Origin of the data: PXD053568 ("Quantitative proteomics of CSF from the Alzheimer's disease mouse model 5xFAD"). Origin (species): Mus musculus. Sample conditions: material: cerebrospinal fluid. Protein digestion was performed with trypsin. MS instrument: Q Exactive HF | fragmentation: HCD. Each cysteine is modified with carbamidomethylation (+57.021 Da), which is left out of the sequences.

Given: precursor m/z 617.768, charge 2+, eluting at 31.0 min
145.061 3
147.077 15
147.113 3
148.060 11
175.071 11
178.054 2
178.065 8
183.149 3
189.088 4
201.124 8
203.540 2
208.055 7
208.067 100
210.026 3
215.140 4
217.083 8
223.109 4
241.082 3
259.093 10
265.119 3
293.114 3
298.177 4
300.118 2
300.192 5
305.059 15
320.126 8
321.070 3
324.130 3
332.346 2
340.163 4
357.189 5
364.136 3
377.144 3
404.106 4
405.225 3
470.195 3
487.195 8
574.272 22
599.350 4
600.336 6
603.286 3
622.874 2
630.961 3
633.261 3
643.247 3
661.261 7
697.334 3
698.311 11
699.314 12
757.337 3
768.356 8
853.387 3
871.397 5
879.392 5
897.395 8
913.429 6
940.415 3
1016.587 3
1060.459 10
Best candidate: SSYEGHPLSEE
Estimated probability: 99%
Elemental formula: C52H75N13O22
Protein: Secretogranin-1 (Chgb, P16014)
Protein positions: 300-310
Protein's organism: Mus musculus
Precursor neutral mass: 1233.521 Da
Cleavage: one end was not made by the enzyme
Order taken from the database: G5-H6, P7-L8, S9-E10
Peak labels: 147.077 (a2), 148.060 (y1), 175.071 (b2), 259.093 (y2-H2O), 298.177 (PLS internal), 320.126 (b3-H2O), 324.130 (EGH internal), 364.136 (y3), 405.225 (GHPL internal), 487.195 (YEGH internal), 574.272 (y5), 633.261 (a6), 643.247 (b6-H2O), 661.261 (b6), 768.356 (y7), 853.387 (b8-H2O), 871.397 (b8), 879.392 (y8-H2O), 897.395 (y8), 940.415 (b9-H2O), 1060.459 (y9)